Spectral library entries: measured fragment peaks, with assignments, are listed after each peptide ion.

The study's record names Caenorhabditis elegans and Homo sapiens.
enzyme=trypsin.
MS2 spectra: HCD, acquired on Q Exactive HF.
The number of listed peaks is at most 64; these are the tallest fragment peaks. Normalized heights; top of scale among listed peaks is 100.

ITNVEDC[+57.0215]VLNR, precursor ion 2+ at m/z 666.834
101.072 [33]
102.056 [45] imm E
110.072 [53]
112.087 [13] imm R-NH3
120.081 [37]
128.082 [11]
129.066 [19]
129.102 [42]
130.087 [27]
133.061 [16]
136.076 [51]
141.066 [21]
141.102 [12]
142.123 [16]
143.118 [20]
147.045 [11]
147.113 [43]
158.093 [19] y1-NH3
159.077 [25]
169.097 [19]
171.113 [29]
173.128 [16]
175.119 [81] y1
183.113 [11]
185.093 [11]
185.166 [15]
186.088 [12]
186.123 [45]
187.072 [32]
187.108 [18]
187.144 [50] a2
197.129 [32] b2-H2O
198.087 [21]
199.108 [22]
201.123 [23]
207.110 [15]
214.119 [20]
215.139 [37] b2
216.098 [52]
226.120 [14]
227.103 [15]
228.135 [15]
244.093 [14]
251.103 [25]
258.146 [12]
270.153 [24]
286.148 [11]
289.161 [17] y2
311.172 [36] b3-H2O
315.168 [14] int(TNV)
329.184 [31] b3
402.245 [24] y3
501.316 [11] y4
579.318 [12]
661.348 [57] y5
708.368 [19]
776.373 [55] y6
821.448 [10]
822.455 [12]
905.416 [100] y7
1004.487 [36] y8
1101.502 [11] y9-NH3
1118.525 [61] y9
1219.572 [16] y10
Chance of being right: 99%

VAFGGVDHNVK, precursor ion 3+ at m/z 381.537
84.045 [11]
84.081 [26] imm K-NH3
86.097 [58]
87.056 [6] imm N
88.040 [6] imm D
102.056 [7]
110.072 [16] imm H
120.081 [100] imm F
123.117 [4]
129.066 [4]
129.102 [35] y1-H2O
130.087 [27] y1-NH3
136.076 [14]
140.144 [5]
141.103 [4]
143.082 [4]
143.118 [41] a2
145.097 [7]
147.113 [39] y1
157.134 [6]
171.113 [14] b2
173.092 [4]
175.119 [16]
177.103 [6]
183.113 [4]
185.166 [4]
189.160 [7]
191.118 [27]
195.077 [4]
197.129 [4]
199.108 [5]
201.124 [25]
205.097 [8]
215.140 [4]
219.113 [6]
227.102 [8]
244.130 [4]
252.109 [4]
253.093 [4]
258.146 [4]
259.174 [4]
262.119 [5] int(FGG)
263.137 [9]
300.193 [5]
324.659 [11]
327.167 [5]
337.151 [5]
355.161 [21]
360.224 [4] y3
369.225 [4]
372.191 [4]
384.705 [5] y7 2+
413.214 [8] y8 2+
436.231 [4]
466.205 [8] int(VDHN)
486.747 [4] y9 2+
497.283 [11] y4
533.291 [7]
551.260 [6]
580.247 [6]
612.306 [7] y5
648.313 [10]
679.311 [6]
825.425 [16] y8
Chance of being right: 99%

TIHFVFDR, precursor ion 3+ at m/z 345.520
72.082 [55] imm V
74.061 [42] a1
84.045 [46]
84.081 [19]
86.097 [83] imm L/I
87.056 [6]
88.040 [8] imm D
100.076 [7]
101.072 [10]
102.092 [30]
110.072 [73] imm H
112.088 [6] imm R-NH3
116.071 [8]
120.081 [96] imm F
123.117 [16]
128.082 [6]
129.102 [19]
130.087 [18]
133.061 [8]
136.076 [14]
143.082 [19]
143.094 [6]
143.118 [13]
144.102 [6]
147.113 [27]
157.134 [6]
158.093 [15] y1-NH3
166.062 [32]
169.097 [8]
169.134 [9]
171.113 [14]
175.119 [100] y1
187.144 [24] a2
197.128 [6] b2-H2O
201.124 [7]
202.108 [13]
203.103 [8]
216.122 [12]
219.150 [9] int(FV-CO)
223.156 [12] int(IH-CO)
234.124 [12]
244.165 [7]
247.144 [7] int(FV)
251.150 [33] int(IH)
257.139 [12] int(HF-CO)
273.119 [11] y2-NH3
285.135 [19] int(HF)
285.674 [8]
290.145 [32] y2
302.196 [6]
303.065 [23]
327.100 [13]
333.192 [7]
334.187 [21] b3-H2O
352.197 [35] b3
366.192 [6]
398.219 [9] int(IHF)
410.709 [29] y6 2+
420.190 [8] y3-NH3
437.215 [58] y3
481.260 [6] b4-H2O
520.330 [6]
536.282 [27] y4
683.350 [46] y5
Chance of being right: 99%

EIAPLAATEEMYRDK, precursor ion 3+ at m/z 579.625
120.081 [48]
129.066 [19]
129.103 [32] y1-H2O
130.086 [19] y1-NH3
136.076 [100] imm Y
141.066 [8]
141.102 [17] int(AP-CO)
143.082 [8] int(AA)
147.113 [35] y1
155.082 [16] int(AT-H2O)
157.134 [15] int(IA-CO)
159.076 [10]
169.098 [23] int(AP)
173.092 [16] int(AT)
173.128 [8]
175.119 [27]
183.077 [8]
183.113 [7]
183.149 [73] int(PL-CO)
185.056 [7]
185.129 [18] int(IA)
185.164 [7]
187.108 [13]
197.129 [45]
199.108 [7]
199.181 [17]
201.087 [14]
201.124 [16]
211.144 [42] int(PL)
215.139 [85] a2
225.123 [12] b2-H2O
229.119 [9]
235.145 [9]
243.134 [21] b2
244.131 [9] y2-H2O
244.165 [8]
270.108 [23]
282.181 [38] int(IAP)
325.224 [8]
341.181 [11]
353.221 [14] int(APLA)
369.182 [12]
399.210 [13]
458.552 [12]
475.235 [14] y12 3+
512.296 [13]
536.241 [16] y8 2+
571.764 [19] y9 2+
581.308 [14] y4
598.273 [8] y10-H2O 2+
607.278 [34] y10 2+
663.818 [16] y11 2+
687.319 [9]
712.346 [43] y5
747.868 [10] y13 2+
841.386 [22] y6
858.402 [15]
970.432 [19] y7
1005.460 [19]
1071.479 [30] y8
1142.513 [30] y9
1213.544 [37] y10
1276.580 [9]
1326.629 [10] y11
Chance of being right: 99%

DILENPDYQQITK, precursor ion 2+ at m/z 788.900
110.072 [41]
120.081 [19]
129.102 [42] y1-H2O
130.086 [24] y1-NH3
136.076 [45] imm Y
141.102 [27]
147.113 [44] y1
157.134 [23]
169.097 [51]
173.129 [8]
175.119 [22]
183.113 [9]
183.149 [8]
185.092 [10]
185.128 [16]
187.108 [10]
187.144 [9]
197.129 [8]
199.181 [8]
200.139 [13]
201.124 [100] a2
212.103 [8]
213.087 [14]
215.139 [26]
217.082 [8]
226.082 [8]
226.121 [11]
228.135 [11]
229.118 [97] b2
242.150 [9]
243.134 [40]
244.093 [8]
248.161 [17] y2
254.187 [8]
261.156 [14]
278.154 [11]
282.181 [18]
298.139 [8]
300.118 [8]
332.193 [14]
342.203 [26] b3
351.205 [13]
355.161 [11]
357.177 [15] int(LEN)
369.186 [12]
380.145 [21]
471.246 [8] b4
489.303 [12] y4
496.757 [14] y8 2+
504.205 [10]
546.288 [9]
572.256 [8]
632.266 [15] int(PDYQQ)
658.341 [8]
676.288 [12]
744.357 [8]
745.345 [9]
761.380 [41]
780.430 [17] y6
845.437 [8]
919.427 [10]
992.509 [57] y8
1106.550 [23] y9
1235.595 [12] y10
Chance of being right: 99%